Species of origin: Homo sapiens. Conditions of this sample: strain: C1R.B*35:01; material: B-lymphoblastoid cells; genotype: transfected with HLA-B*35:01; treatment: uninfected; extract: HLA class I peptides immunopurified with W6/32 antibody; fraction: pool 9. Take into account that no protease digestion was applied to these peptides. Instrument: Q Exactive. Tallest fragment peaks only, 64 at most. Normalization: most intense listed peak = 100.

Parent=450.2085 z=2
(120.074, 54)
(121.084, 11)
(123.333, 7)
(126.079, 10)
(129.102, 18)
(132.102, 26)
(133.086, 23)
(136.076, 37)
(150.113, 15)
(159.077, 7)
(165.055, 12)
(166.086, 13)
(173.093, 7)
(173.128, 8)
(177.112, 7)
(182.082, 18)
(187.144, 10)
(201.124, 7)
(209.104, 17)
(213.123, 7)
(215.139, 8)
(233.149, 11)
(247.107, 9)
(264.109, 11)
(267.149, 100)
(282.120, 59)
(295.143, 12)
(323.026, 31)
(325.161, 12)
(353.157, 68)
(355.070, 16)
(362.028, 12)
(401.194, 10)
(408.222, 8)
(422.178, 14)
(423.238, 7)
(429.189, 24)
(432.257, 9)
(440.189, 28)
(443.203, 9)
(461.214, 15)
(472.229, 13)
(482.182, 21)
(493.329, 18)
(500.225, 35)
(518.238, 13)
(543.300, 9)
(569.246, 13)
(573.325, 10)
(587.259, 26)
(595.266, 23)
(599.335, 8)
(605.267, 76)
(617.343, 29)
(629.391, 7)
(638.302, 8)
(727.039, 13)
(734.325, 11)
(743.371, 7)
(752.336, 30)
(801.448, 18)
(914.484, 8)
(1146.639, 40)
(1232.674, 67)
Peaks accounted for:
166.086	y1 +F
461.214	y4 +HAS
518.238	y5 +G
605.267	y6 +S
752.336	y7 +F
295.143	b2 +FF
734.325	b7
443.203	y4-H2O
500.225	y5-H2O
587.259	y6-H2O
267.149	a2
264.109	internal SGH-H2O
282.120	internal SGH
353.157	internal SGHA
429.189	internal FSGH
Candidates:
1. FFSGHASF (prob. 99%)
Modified residues: none
Formula: C44H54N10O11
Calculated monoisotopic mass: 898.3974 Da
Bond coverage: 5 of 7
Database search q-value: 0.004
Protein: Phospholipid phosphatase 3 (PLPP3, O14495)